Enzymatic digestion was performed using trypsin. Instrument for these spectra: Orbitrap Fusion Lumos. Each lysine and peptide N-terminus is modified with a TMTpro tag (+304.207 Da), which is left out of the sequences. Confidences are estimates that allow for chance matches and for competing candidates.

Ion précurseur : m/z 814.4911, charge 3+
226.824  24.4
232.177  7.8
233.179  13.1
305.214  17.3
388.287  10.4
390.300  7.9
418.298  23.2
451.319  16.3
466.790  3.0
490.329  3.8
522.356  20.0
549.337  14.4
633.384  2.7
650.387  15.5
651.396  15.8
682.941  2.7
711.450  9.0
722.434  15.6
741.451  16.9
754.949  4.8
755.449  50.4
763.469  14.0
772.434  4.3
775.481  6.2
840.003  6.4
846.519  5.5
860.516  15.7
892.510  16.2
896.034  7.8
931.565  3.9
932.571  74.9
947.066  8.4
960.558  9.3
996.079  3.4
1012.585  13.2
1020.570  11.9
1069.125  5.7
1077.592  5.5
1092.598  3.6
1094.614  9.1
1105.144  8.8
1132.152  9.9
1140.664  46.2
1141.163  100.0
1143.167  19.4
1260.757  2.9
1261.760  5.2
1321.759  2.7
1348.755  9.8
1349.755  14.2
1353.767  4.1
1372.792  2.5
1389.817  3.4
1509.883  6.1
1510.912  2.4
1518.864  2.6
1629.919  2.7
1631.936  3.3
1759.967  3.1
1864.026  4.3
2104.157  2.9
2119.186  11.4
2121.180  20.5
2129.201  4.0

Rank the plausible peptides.
- LMTLEQGKPLAEAK, 0.99

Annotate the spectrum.
305.214 [whole tag] | 390.300 [a1] | 418.298 [b1] | 451.319 [y1] | 466.790 [y6(2+)] | 490.329 [int. GK] | 522.356 [y2] | 549.337 [b2] | 633.384 [y3-H2O] | 650.387 [b3] | 651.396 [y3] | 682.941 [y7(2+)] | 711.450 [y8(2+)] | 722.434 [y4] | 755.449 [b8(2+)] | 763.469 [b4] | 775.481 [y9(2+)] | 840.003 [y10(2+)] | 860.516 [b10(2+)] | 892.510 [b5] | 896.034 [b11(2+)] | 932.571 [y6] | 947.066 [y12(2+)] | 960.558 [b12(2+)] | 996.079 [b13(2+)] | 1012.585 [y13(2+)] | 1020.570 [b6] | 1077.592 [b7] | 1509.883 [b8]

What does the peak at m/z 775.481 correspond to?
At m/z 775.481 the ion is y9(2+), which denotes the last 9 residues (QGKPLAEAK), charge 2+.